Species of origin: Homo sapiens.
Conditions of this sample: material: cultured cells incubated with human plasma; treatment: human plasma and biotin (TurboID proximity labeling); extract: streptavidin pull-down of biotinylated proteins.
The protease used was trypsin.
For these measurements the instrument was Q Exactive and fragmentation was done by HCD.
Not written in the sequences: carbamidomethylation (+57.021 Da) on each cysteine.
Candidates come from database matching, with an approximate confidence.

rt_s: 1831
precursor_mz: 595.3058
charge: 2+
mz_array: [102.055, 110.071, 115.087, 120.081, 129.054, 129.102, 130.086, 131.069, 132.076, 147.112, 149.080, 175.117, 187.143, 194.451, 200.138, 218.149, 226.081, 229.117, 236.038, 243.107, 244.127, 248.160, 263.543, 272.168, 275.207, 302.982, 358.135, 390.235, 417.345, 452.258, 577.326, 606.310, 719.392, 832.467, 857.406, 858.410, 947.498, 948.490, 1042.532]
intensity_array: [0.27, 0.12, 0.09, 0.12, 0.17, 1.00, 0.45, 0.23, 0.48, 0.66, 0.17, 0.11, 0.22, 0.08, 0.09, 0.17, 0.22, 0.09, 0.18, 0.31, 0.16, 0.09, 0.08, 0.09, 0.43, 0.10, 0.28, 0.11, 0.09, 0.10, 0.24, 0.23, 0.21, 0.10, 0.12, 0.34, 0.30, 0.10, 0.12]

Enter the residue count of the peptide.
10 residues.

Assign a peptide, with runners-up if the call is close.
- NQDLISEN[Deamidated]KK (almost certain, 99%)

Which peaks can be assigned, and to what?
y1-H2O+ = 129.102; y1+ = 147.112; y1-NH3+ = 130.086; y2+ = 275.207; b2+ = 243.107; y8+ = 947.498; b3+ = 358.135; imm(E) = 102.055; y5+ = 606.310; b2-NH3+ = 226.081; y6+ = 719.392; y3+ = 390.235; y7+ = 832.467

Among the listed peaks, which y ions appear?
y1, y2, y3, y5, y6, y7 and y8.

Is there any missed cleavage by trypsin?
After K9; 1 in total.